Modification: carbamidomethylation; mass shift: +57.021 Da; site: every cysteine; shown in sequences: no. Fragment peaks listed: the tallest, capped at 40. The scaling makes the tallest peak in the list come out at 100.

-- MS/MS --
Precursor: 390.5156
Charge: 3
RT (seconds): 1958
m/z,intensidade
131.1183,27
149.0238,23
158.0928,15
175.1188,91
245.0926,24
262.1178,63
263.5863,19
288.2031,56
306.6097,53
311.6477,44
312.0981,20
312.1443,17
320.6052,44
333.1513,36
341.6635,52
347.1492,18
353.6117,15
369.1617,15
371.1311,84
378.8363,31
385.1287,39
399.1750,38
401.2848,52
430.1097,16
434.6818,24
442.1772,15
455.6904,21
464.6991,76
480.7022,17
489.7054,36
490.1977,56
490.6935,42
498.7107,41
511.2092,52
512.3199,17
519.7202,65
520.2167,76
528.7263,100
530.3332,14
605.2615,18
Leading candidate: LQMDNELLR + a calcium ion in place of two protons (+37.947 Da) (site open) (fairly confident)
Source protein: Upstream stimulatory factor 2 (USF2, Q15853)
Residues: 307-315
Neutral mass: 1168.525 Da
Fragment annotation:
528.7263	y8²⁺
175.1188	y1
464.6991	y7²⁺
520.2167	y8-NH3²⁺
519.7202	y8-H2O²⁺
288.2031	y2
401.2848	y3
399.1750	y6²⁺
455.6904	y7-H2O²⁺
512.3199	y4-H2O
158.0928	y1-NH3
530.3332	y4

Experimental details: Sample: Homo sapiens. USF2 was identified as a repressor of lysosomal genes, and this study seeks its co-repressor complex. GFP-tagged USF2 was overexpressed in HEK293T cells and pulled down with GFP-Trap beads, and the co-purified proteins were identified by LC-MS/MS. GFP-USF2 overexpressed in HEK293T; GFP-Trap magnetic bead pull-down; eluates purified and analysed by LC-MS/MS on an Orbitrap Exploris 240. Experimental condition: strain: HEK293T; material: cells; genotype: overexpression of GFP-USF2; treatment: GFP-Trap pull-down (bait GFP-USF2); extract: GFP-Trap eluate. The peptides result from digestion with trypsin. Fragmentation was carried out by HCD, with Orbitrap Exploris 240 as the instrument.